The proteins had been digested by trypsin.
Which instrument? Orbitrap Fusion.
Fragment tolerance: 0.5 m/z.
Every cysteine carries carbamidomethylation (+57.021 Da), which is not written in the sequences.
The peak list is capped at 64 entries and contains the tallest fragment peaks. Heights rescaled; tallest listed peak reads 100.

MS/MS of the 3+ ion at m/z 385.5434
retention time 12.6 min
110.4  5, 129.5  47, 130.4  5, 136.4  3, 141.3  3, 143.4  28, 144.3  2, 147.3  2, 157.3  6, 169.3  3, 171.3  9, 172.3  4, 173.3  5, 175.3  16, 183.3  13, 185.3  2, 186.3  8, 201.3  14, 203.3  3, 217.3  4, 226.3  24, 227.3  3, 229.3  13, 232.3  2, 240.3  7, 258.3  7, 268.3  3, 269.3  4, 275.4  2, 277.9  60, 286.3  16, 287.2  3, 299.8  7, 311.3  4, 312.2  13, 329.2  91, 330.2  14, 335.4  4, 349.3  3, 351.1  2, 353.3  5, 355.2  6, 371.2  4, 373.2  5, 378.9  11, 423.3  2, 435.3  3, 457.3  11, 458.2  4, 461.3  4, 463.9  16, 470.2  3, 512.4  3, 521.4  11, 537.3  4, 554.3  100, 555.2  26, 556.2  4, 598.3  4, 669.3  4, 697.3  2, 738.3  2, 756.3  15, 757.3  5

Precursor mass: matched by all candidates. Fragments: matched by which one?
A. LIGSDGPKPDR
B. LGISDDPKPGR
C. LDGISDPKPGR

C, peptide LDGISDPKPGR. Matches (b and y ions) = 7 for A, 12 for B and 15 for C.

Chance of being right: 99%
Fragment matches:
y1	175.3
y3	329.2
y4	457.3
y5	554.3
y5++	277.9
y6	669.3
y6++	335.4
y7	756.3
y7++	378.9
y8++	435.3
y9++	463.9
y10++	521.4
b3	286.3
y3-NH3	312.2
a2	201.3
a3	258.3
b2 or y4++	229.3
y4 13C	458.2
y5 13C	555.2
y7 13C	757.3